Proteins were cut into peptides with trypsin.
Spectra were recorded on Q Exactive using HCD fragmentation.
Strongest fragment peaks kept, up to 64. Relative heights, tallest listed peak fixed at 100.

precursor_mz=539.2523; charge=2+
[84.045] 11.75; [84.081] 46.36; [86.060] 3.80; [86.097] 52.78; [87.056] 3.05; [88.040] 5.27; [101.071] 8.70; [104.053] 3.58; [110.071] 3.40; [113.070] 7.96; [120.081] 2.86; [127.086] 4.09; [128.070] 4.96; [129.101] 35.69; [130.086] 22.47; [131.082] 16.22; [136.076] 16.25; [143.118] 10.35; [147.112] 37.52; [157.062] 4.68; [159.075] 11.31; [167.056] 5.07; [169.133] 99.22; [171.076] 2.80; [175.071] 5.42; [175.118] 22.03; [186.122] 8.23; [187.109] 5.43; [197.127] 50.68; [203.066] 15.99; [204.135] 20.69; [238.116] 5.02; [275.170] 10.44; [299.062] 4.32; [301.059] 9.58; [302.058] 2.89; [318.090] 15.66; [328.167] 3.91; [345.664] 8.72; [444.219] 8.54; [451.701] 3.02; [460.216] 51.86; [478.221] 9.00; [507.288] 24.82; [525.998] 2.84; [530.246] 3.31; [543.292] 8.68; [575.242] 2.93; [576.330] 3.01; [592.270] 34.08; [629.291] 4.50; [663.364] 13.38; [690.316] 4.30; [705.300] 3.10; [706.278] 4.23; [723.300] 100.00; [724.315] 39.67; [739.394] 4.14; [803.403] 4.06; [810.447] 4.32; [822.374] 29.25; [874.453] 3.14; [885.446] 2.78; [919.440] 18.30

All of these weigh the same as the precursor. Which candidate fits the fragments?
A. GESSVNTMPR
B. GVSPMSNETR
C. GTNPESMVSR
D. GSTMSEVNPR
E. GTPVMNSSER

GTPVMNSSER, labeled E.

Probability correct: 0.99
Interpreted peaks: imm(E-H2O) (84.045); imm(N) (87.056); imm(M) (104.053); a2 (131.082); b2 (159.075); y1 (175.118); b3-H2O (238.116); internal-PVM (328.167); y8-NH3++ (451.701); y8++ (460.216); y4 (478.221); prec-H2O++ (530.246); y5-NH3 (575.242); y5 (592.270); y6-H2O (705.300); y6-NH3 (706.278); y6 (723.300); y7 (822.374)